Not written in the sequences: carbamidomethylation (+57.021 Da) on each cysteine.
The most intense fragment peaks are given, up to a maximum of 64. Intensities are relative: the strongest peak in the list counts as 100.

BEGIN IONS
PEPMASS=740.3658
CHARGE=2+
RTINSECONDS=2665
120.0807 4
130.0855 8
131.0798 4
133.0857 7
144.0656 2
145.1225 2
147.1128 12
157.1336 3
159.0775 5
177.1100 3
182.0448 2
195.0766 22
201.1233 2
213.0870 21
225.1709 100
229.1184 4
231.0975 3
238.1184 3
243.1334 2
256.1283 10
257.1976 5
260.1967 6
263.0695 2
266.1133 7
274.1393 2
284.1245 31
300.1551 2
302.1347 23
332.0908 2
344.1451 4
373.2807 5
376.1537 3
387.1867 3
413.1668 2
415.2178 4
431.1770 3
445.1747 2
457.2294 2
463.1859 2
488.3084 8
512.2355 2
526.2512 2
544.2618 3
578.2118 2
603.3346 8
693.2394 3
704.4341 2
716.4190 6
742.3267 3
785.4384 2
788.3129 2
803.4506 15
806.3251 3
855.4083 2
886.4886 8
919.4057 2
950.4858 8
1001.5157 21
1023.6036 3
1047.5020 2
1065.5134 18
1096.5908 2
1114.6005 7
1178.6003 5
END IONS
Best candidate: (ac)-TSALDM(ox)SLDDLIK
Reliability: confident
Mods: acetylation on the N-terminus and oxidation on M6; Formula: C62H106N14O25S; Monoisotopic mass: 1478.7174 Da; Precursor mass error: -0.3 ppm; Share of listed intensity explained: 56%; Bond coverage: 12 of 12; Observed mass: 1478.717 Da; Order not fixed by the main ion series: none
Ion assignments:
- 147.11: y1
- 260.20: y2
- 373.28: y3
- 488.31: y4
- 603.33: y5
- 716.42: y6
- 803.45: y7
- 950.49: y8
- 1065.51: y9
- 1178.60: y10
- 144.07: b1
- 231.10: b2
- 302.13: b3
- 415.22: b4
- 130.09: y1-NH3
- 785.44: y7-H2O
- 886.49: y8-CH4SO
- 1001.52: y9-CH4SO
- 1047.50: y9-H2O
- 1114.60: y10-CH4SO
- 213.09: b2-H2O
- 284.12: b3-H2O
- 512.24: b5-H2O
- 274.14: a3
- 131.08: internal SA-CO
- 159.08: internal SA
- 201.12: internal SL
- 229.12: internal LD
- 263.07: internal DM(ox)
- 300.16: internal ALD
- 344.15: internal LDD
- 376.15: internal LDM(ox)
- 387.19: internal SALD
- 431.18: internal SLDD
- 457.23: internal LDDL
- 463.19: internal LDM(ox)S

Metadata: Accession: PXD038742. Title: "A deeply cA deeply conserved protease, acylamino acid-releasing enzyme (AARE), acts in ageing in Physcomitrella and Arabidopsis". Sample conditions: organism: Physcomitrella patens. The digest was prepared with trypsin. Source instrument: Q Exactive.